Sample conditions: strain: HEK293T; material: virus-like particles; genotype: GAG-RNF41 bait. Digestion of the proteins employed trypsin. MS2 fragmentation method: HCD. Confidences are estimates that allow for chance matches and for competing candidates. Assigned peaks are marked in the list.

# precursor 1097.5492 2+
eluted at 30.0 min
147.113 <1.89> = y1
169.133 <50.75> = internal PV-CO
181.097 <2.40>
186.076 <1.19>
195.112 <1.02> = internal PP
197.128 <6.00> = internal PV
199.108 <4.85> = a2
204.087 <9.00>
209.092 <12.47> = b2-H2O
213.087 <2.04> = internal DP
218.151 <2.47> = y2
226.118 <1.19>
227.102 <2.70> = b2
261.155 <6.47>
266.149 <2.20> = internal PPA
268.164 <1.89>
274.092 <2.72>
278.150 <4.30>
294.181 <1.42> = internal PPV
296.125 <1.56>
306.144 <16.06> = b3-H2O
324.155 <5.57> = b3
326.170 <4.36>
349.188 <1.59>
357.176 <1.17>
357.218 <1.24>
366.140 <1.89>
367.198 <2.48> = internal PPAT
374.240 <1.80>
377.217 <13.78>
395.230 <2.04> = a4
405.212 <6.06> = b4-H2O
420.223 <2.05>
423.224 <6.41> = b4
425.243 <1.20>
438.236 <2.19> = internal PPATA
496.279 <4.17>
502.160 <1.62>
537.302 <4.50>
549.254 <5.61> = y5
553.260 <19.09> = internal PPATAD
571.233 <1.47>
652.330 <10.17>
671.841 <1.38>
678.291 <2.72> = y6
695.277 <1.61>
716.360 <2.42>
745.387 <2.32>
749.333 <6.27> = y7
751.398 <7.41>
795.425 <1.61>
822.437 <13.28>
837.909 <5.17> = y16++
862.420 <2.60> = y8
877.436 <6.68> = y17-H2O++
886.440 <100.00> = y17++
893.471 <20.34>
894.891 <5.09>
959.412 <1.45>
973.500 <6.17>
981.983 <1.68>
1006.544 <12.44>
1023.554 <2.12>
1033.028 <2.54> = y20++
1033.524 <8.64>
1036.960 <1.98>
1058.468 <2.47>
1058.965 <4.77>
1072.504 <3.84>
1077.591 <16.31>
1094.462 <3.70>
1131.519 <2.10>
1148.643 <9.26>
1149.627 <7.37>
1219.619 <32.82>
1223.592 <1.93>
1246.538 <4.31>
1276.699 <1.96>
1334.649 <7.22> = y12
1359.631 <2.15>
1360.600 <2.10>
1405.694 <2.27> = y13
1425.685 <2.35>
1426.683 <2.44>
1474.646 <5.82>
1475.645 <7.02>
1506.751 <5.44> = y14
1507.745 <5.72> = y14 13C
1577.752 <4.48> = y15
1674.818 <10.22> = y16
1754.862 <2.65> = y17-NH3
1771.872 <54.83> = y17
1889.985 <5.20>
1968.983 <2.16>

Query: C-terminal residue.
It is lysine (K).

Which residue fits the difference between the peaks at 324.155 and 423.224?
Gap: 99.069 | Match: valine (V) | Residue mass: 99.068

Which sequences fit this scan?
EPPVPPATADPFLLAESDEAK
Confidence: almost certain, 99%

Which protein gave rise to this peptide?
Leucine zipper putative tumor suppressor 2 (LZTS2, Q9BRK4), residues 539 to 559.

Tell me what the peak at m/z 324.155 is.
The ion b3 accounts for m/z 324.155: the first 3 residues (EPP), charge 1+.